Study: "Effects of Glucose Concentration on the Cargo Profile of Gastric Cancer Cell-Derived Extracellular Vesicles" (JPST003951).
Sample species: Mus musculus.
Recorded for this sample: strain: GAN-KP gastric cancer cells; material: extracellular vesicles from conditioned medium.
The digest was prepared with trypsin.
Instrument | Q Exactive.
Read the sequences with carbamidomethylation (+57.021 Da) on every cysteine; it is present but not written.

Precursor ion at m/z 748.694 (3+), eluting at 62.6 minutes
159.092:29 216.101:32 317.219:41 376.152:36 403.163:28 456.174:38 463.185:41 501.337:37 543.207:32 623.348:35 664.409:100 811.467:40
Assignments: y3 = 317.219, y5 = 501.337, y6 = 664.409, y7 = 811.467, b3 = 403.163, int(PYD) = 376.152, int(PDQD) = 456.174, int(SPYD) = 463.185, W immonium = 159.092
Proposed sequence: WESPYDSPDQDLFYAIAVK (confidence 0.90)
Modified residues: none
Formula: C105H146N22O33
Monoisotopic mass: 2243.0423 Da
Share of listed intensity explained: 80%
Cleavages seen: 5 of 18
Taxon: Mus musculus